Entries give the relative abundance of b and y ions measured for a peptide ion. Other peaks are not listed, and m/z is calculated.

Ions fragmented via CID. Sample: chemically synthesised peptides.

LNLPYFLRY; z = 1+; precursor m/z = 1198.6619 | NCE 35
338.182 (12) [y2]
341.218 (14) [b3]
438.271 (7) [b4]
451.266 (56) [y3]
598.335 (64) [y4]
601.334 (75) [b5]
748.403 (285) [b6]
761.398 (46) [y5]
858.451 (550) [y6]
861.487 (237) [b7]
971.535 (274) [y7]
1017.588 (999) [b8]
1085.578 (73) [y8]

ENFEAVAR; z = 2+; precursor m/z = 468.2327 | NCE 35
175.119 (90) [y1]
244.093 (51) [b2]
246.156 (999) [y2]
273.156 (1) [y5^2]
345.224 (589) [y3]
346.690 (187) [y6^2]
391.161 (31) [b3]
403.711 (12) [y7^2]
416.262 (605) [y4]
520.204 (18) [b4]
545.304 (260) [y5]
591.241 (15) [b5]
690.309 (16) [b6]
692.373 (164) [y6]
761.346 (7) [b7]
806.416 (2) [y7]

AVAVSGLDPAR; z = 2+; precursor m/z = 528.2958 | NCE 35
171.113 (115) [b2]
175.119 (13) [y1]
242.150 (269) [b3]
246.156 (3) [y2]
286.164 (2) [y5^2]
341.218 (274) [b4]
343.209 (215) [y3]
358.190 (14) [y7^2]
407.725 (29) [y8^2]
428.250 (236) [b5]
443.243 (241) [y9^2]
458.236 (309) [y4]
485.272 (82) [b6]
492.777 (17) [y10^2]
571.320 (141) [y5]
598.356 (208) [b7]
628.341 (515) [y6]
713.383 (145) [b8]
715.373 (999) [y7]
810.436 (2) [b9]
814.442 (188) [y8]
881.473 (17) [b10]
885.479 (262) [y9]
984.547 (1) [y10]

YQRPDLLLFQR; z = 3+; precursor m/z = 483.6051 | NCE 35
152.092 (1) [y2^2]
175.119 (25) [y1]
224.619 (4) [b3^2]
225.627 (38) [y3^2]
282.169 (207) [y4^2]
292.129 (56) [b2]
303.178 (133) [y2]
330.659 (28) [b5^2]
338.711 (92) [y5^2]
387.201 (125) [b6^2]
395.253 (11) [y6^2]
443.743 (683) [b7^2]
448.230 (55) [b3]
450.246 (999) [y3]
500.285 (696) [b8^2]
501.293 (70) [y8^2]
545.283 (2) [b4]
563.330 (839) [y4]
573.819 (76) [b9^2]
579.343 (220) [y9^2]
637.848 (23) [b10^2]
643.372 (37) [y10^2]
660.310 (31) [b5]
676.414 (86) [y5]
773.394 (177) [b6]
789.498 (15) [y6]
886.478 (219) [b7]
904.525 (1) [y7]
999.562 (25) [b8]
1001.578 (6) [y8]

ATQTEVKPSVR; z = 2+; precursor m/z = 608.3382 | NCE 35
173.092 (2) [b2]
175.119 (13) [y1]
274.187 (7) [y2]
293.687 (3) [y5^2]
301.151 (19) [b3]
343.221 (21) [y6^2]
361.219 (22) [y3]
402.198 (46) [b4]
407.743 (11) [y7^2]
428.232 (3) [b8^2]
458.267 (999) [y8^2]
458.272 (999) [y4]
522.296 (249) [y9^2]
531.241 (88) [b5]
572.820 (173) [y10^2]
586.367 (523) [y5]
630.309 (90) [b6]
685.436 (618) [y6]
758.404 (11) [b7]
814.478 (326) [y7]
855.457 (11) [b8]
915.526 (369) [y8]
942.489 (3) [b9]
1041.557 (42) [b10]
1043.584 (47) [y9]
1144.632 (1) [y10]